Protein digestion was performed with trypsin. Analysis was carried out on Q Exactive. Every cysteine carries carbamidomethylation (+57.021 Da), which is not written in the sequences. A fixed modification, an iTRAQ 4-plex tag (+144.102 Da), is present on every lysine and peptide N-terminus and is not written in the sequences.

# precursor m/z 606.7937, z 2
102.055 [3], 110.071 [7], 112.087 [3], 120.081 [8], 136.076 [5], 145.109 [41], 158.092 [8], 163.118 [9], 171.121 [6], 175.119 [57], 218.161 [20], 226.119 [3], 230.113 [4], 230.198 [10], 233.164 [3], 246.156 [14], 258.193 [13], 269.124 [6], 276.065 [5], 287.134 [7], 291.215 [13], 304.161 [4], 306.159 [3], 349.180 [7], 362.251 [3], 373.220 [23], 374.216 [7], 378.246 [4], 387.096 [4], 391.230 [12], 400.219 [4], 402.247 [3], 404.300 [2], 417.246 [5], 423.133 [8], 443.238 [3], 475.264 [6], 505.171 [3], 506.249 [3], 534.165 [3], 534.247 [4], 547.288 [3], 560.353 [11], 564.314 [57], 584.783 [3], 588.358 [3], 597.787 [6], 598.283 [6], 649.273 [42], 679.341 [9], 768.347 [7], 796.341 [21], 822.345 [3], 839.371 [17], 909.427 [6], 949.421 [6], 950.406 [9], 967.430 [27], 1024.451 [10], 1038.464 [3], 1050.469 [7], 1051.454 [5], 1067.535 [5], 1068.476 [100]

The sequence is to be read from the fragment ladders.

Precursor m/z = 606.7937, charge = 2+, neutral mass = 1211.573 Da.

y series, read from the C-terminus, beginning at water plus a proton (19.018):
y1 175.119: +156.101 = R
y2 304.161: +129.042 = E
y3 417.246: +113.085 = L/I
y4 564.314: +147.068 = F
y5 679.341: +115.027 = D
y6 839.371: +160.030 = C(+57.02)
y7 967.430: +128.059 = Q
MH+ exceeds the last y ion by 245.15, corresponding to T with the terminal +144.10

b ladder, read from the N-terminal end, beginning with a proton (1.007):
b1 246.156: +245.149 = T with the terminal +144.10
b2 374.216: +128.060 = Q
b3 534.247: +160.031 = C(+57.02)
b4 649.273: +115.026 = D
b5 796.341: +147.068 = F
b6 909.427: +113.086 = L/I
b7 1038.464: +129.037 = E
MH+ minus water minus the last b ion: 156.11 = R

The peptide assignment is TQCDFLER, for which the calculated mass is 1211.573 Da. The ladders do not distinguish L from I.

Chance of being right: 99%
Peak labels: 175.119 -> y1, 304.161 -> y2, 417.246 -> y3, 564.314 -> y4, 679.341 -> y5, 839.371 -> y6, 967.430 -> y7, 246.156 -> b1, 374.216 -> b2, 534.247 -> b3, 649.273 -> b4, 796.341 -> b5, 909.427 -> b6, 1038.464 -> b7, 158.092 -> y1-17, 287.134 -> y2-17, 400.219 -> y3-17, 547.288 -> y4-17, 822.345 -> y6-17, 949.421 -> y7-18, 950.406 -> y7-17, 218.161 -> a1, 506.249 -> a3, 768.347 -> a5, 597.787 -> precursor-18^2, 598.283 -> precursor-17^2, 276.065 -> int(CD), 423.133 -> int(CDF), 102.055 -> Imm-E, 112.087 -> Imm-R-17, 120.081 -> Imm-F, 145.109 -> tag ion